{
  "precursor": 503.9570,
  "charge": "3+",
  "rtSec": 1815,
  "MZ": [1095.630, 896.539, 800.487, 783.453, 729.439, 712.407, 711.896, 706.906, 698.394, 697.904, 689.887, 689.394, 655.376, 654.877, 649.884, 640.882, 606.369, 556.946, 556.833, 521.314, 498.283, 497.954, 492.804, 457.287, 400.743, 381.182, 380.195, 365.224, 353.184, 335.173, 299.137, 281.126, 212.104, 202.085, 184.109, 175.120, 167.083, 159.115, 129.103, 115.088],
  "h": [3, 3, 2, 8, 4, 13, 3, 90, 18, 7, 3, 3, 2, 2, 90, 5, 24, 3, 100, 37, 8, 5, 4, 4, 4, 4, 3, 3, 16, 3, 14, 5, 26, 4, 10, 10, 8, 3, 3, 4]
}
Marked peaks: y1 (175.12), y6 (729.44), y6^2 (365.22), y7^2 (400.74), y8^2 (457.29), y9^2 (492.80), y10^2 (521.31), y11^2 (556.83), y12^2 (606.37), y13^2 (649.88), y14^2 (706.91), b2 (212.10), b3 (299.14), y6-NH3 (712.41), y7-NH3 (783.45), y8-NH3 (896.54), y11-NH3 (1095.63), y13-H2O^2 (640.88), y14-H2O^2 (697.90), y14-NH3^2 (698.39), b3-H2O (281.13), b4-H2O (380.20), b4-NH3 (381.18), a2 (184.11), p-H2O^3 (497.95), p-NH3^3 (498.28), int. NS (202.09)
Ranking:
* PNSVAGALAGVLRER, probability 99%
Modifications: none; Molecular formula: C64H112N22O20; Calculated mass: 1508.8423 Da; Intensity explained: 90%; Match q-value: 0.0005; Organism: Acididesulfobacillus acetoxydans; Measured neutral mass: 1508.849 Da; Peptide ends: one end was not made by the enzyme; Residues the ladder does not order: G10-E14

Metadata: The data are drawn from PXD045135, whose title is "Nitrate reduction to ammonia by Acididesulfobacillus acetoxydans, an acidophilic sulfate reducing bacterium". Species of origin: Acididesulfobacillus acetoxydans. Experimental condition: strain: DSM 29876; material: cells; medium: anoxic basal medium with glycerol and yeast extract; time: mid-exponential phase; treatment: sulfate as electron acceptor (20 mM sulfate). Proteolysis: trypsin. Fragmentation: HCD; instrument: Orbitrap Exploris 480.